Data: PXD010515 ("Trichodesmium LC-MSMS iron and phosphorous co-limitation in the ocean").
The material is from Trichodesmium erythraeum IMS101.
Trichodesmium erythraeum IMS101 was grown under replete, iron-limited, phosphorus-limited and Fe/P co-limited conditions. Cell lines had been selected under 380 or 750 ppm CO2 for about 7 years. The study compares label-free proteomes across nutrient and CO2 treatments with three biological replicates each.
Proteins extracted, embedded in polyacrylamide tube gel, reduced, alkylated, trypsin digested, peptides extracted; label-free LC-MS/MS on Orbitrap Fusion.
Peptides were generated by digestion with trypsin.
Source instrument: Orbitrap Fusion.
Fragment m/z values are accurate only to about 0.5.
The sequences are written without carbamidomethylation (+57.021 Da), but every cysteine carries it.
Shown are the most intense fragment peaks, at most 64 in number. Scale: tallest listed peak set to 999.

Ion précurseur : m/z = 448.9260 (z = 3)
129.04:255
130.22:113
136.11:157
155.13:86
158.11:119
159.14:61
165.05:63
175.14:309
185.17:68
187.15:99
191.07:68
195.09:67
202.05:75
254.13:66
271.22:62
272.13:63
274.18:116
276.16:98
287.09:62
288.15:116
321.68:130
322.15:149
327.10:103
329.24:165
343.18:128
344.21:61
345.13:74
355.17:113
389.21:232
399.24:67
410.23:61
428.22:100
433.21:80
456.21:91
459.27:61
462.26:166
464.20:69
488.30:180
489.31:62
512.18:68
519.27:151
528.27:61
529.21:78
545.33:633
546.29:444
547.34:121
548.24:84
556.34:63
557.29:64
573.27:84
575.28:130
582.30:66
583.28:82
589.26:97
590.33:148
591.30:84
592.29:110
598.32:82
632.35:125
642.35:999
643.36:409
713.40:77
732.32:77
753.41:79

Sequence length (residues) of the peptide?
12 residues in total.

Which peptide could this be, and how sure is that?
FKGELQPGVTLR - almost certain

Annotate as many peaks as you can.
175.14 y1
288.15 y2
389.21 y3
195.09 y3++
488.30 y4
545.33 y5
642.35 y6
322.15 y6++
276.16 b2
462.26 b4
575.28 b5
529.21 b10++
271.22 y2-NH3
528.27 y5-NH3
753.41 y7-NH3
557.29 b5-H2O
343.18 b6-H2O++
489.31 y4 isotope
643.36 y6 isotope

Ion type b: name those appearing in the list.
b2, b4, b5 and b10.

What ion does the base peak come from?
The peak at m/z 642.35 is y6: the last 6 residues (PGVTLR), charge 1+.